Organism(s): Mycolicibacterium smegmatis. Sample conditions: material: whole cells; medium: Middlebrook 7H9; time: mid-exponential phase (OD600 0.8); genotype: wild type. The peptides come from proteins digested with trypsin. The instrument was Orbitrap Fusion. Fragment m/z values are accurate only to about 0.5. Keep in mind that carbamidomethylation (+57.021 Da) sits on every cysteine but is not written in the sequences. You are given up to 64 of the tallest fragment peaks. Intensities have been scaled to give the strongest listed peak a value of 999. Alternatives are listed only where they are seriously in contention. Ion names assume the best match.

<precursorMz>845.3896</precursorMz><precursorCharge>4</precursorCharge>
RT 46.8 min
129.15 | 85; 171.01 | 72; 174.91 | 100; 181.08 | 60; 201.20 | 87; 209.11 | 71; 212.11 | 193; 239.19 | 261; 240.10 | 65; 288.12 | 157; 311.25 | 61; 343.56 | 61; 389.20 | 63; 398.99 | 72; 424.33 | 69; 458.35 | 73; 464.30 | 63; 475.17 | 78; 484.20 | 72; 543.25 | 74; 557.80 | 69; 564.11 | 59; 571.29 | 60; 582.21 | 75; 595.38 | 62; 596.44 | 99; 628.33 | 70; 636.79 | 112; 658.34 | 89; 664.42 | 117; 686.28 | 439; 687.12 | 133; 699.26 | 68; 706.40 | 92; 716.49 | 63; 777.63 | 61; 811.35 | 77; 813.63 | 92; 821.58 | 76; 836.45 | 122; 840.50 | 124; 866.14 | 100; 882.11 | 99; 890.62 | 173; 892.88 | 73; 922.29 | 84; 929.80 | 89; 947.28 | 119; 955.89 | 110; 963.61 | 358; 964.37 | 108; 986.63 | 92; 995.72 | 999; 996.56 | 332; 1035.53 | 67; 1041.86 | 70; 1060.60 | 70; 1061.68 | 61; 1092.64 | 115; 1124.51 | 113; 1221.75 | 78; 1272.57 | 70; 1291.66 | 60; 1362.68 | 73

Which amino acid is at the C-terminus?
It is lysine (K).

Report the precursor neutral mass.
Computed: 3377.529 Da. Method: (m/z − 1.00728) × 4.

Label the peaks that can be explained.
543.25 is y5; 706.40 is y6; 582.21 is y10²⁺; 1291.66 is y11; 1362.68 is y12; 840.50 is y15²⁺; 995.72 is y18²⁺; 664.42 is y18³⁺; 1124.51 is y21²⁺; 866.14 is y24³⁺; 239.19 is b2; 424.33 is b4; 571.29 is b5; 686.28 is b6; 595.38 is b11²⁺; 129.15 is y1-H2O; 986.63 is y18-H2O²⁺; 658.34 is a6 or y18-H2O³⁺; 947.28 is y17²⁺ or y8-NH3; 687.12 is b6 M+1

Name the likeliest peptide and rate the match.
THGQFDPTTM(ox)GTVPNVGLM(ox)AQKAEEYGSHDK [0.99]

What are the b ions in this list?
b2, b4, b5, b6 and b11.

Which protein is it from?
Isocitrate dehydrogenase [NADP] (MSMEG_1654, A0QSZ3), residues 397 to 427.

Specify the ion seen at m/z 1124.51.
The ion y21²⁺ accounts for m/z 1124.51: the last 21 residues (GTVPNVGLMAQKAEEYGSHDK), charge 2+.